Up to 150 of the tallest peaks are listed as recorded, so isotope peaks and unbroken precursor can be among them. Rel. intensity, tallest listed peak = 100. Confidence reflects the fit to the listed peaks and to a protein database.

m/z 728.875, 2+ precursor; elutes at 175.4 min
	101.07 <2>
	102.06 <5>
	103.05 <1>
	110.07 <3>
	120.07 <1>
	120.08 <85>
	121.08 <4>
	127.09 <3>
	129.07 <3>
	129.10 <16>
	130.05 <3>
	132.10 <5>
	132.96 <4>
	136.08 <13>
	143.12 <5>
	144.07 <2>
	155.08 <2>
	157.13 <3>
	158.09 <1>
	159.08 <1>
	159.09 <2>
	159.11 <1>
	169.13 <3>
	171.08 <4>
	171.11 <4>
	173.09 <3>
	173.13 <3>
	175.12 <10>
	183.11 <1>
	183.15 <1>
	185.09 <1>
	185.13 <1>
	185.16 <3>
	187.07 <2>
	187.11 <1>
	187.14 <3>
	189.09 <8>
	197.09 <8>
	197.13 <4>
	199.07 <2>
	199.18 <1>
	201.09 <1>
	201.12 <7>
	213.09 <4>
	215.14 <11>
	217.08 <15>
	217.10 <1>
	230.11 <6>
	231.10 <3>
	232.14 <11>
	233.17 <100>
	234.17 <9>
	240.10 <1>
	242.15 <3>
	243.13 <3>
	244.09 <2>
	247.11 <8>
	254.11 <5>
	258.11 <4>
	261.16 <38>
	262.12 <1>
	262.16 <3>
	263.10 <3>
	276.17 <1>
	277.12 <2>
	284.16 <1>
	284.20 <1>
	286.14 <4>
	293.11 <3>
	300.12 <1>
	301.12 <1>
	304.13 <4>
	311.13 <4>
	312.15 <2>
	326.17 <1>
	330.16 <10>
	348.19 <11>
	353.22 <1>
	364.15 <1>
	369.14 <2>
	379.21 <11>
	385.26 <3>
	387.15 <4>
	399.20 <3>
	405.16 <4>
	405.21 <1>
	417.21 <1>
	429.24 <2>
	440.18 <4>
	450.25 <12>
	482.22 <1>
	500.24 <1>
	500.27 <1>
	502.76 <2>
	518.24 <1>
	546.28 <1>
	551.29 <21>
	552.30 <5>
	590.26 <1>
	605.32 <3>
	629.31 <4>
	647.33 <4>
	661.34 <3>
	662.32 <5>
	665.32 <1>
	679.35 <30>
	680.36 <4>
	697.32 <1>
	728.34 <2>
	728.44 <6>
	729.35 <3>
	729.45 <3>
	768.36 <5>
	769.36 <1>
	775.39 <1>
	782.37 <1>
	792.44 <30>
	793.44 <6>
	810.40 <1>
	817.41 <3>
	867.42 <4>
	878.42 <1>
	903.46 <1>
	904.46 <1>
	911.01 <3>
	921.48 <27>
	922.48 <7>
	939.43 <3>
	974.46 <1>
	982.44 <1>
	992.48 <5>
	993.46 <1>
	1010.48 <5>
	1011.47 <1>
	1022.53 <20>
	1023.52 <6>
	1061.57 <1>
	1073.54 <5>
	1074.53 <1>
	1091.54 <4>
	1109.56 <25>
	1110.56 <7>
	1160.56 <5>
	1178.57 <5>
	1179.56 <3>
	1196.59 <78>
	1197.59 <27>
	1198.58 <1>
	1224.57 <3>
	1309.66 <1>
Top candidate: FLSSTEIQTAFGR
ID confidence: 0.99
Elemental formula: C65H101N17O21
Calculated monoisotopic mass: 1455.7358 Da
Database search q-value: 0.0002
Neutral mass: 1455.735 Da
Identified fragments:
233.17: a2+
120.08: Imm-F
1196.59: y11+
261.16: b2+
792.44: y7+
679.35: y6+
921.48: y8+
1197.59: y11+ 13C
1109.56: y10+
551.29: y5+
1022.53: y9+
450.25: y4+
232.14: y2+
215.14: internal EI-CO
348.19: b3+
379.21: y3+
175.12: y1+
234.17: a2+ 13C
189.09: internal ST
201.12: internal LS
1110.56: y10+ 13C
922.48: y8+ 13C
793.44: y7+ 13C
1023.52: y9+ 13C
230.11: internal QT
1178.57: y11-H2O+
662.32: y6-NH3+
102.06: Imm-E
552.30: y5+ 13C
121.08: Imm-F 13C
405.16: internal SSTE
213.09: internal TE-H2O
171.08: internal ST-H2O
243.13: internal EI
262.16: b2+ 13C
242.15: internal IQ
661.34: y6-H2O+
173.09: internal TA
173.13: internal LS-CO
231.10: internal TE
155.08: internal TA-H2O
502.76: y9-H2O++
101.07: Imm-Q
417.21: b4-H2O+
546.28: y10-H2O++
665.32: b6+
183.11: internal LS-H2O
158.09: y1-NH3+

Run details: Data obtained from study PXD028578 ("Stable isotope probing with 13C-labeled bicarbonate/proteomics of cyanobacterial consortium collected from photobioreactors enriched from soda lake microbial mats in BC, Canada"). Sample: Phormidium sp. OSCR. The sample: material: cell pellet; treatment: 13C-bicarbonate (2% 13C); setting: stirred photobioreactor, 16:8 h light:dark. Digested with trypsin. These are HCD spectra acquired on Q Exactive.